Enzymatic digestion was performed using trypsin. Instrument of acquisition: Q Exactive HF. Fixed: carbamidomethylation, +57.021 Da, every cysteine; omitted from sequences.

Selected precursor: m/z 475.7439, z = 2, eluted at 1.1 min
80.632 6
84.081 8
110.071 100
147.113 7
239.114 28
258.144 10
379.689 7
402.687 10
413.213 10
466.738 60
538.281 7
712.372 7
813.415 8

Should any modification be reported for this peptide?
No.

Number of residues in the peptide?
8 residues in total.

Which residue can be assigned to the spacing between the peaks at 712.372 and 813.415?
Gap 101.043: threonine (T), residue mass 101.048.

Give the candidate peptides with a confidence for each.
HTNGKHEK [0.99]

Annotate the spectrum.
147.113: y1
413.213: y3
712.372: y6
813.415: y7
239.114: b2
402.687: b7++
258.144: y2-H2O
466.738: precursor-H2O++
84.081: imm. K-NH3
110.071: imm. H

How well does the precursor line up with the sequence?
Calculated m/z: 475.7438; error: +0.3 ppm.